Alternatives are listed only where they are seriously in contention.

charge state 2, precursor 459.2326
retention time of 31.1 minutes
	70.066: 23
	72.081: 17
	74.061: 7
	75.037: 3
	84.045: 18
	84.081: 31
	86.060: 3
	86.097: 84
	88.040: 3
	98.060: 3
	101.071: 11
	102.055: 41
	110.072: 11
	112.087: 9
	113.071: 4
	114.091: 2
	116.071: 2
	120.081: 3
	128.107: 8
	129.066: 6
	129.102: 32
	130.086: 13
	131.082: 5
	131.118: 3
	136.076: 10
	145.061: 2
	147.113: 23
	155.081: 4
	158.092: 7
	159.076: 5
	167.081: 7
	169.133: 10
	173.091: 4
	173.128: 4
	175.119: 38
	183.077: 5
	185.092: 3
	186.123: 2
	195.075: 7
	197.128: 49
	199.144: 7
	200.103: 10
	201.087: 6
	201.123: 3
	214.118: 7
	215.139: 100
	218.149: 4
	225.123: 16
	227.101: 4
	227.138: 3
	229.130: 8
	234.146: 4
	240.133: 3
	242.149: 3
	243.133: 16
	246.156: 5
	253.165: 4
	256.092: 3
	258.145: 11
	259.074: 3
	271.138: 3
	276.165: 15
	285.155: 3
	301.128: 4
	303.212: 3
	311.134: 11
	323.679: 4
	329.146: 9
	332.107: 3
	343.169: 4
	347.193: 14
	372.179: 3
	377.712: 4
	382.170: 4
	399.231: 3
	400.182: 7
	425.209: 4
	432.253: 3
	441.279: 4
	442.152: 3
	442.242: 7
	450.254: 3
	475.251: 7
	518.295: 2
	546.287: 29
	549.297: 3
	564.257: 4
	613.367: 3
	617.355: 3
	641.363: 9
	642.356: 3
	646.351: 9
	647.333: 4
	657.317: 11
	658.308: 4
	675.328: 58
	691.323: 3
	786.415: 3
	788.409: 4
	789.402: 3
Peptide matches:
1) (ac)-SLEAQAEK - 80%
What each peak is: 147.113 y1, 347.193 y3, 475.251 y4, 546.287 y5, 675.328 y6, 788.409 y7, 243.133 b2, 372.179 b3, 129.102 y1-H2O, 130.086 y1-NH3, 258.145 y2-H2O, 657.317 y6-H2O, 658.308 y6-NH3, 225.123 b2-H2O, 102.055 a1, 215.139 a2, 173.091 int EA-CO, 183.077 int EA-H2O, 200.103 int AQ, 201.087 int EA, 271.138 int AQA, 311.134 int EAQ-H2O, 329.146 int EAQ, 400.182 int EAQA, 84.045 imm E-H2O, 84.081 imm K-NH3, 86.097 imm L/I, 101.071 imm Q

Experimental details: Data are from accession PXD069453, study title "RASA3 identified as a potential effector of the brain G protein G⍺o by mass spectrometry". The sample comes from Mus musculus. The proteins were cleaved with trypsin. The spectra come from Q Exactive Plus, and fragmentation was by HCD.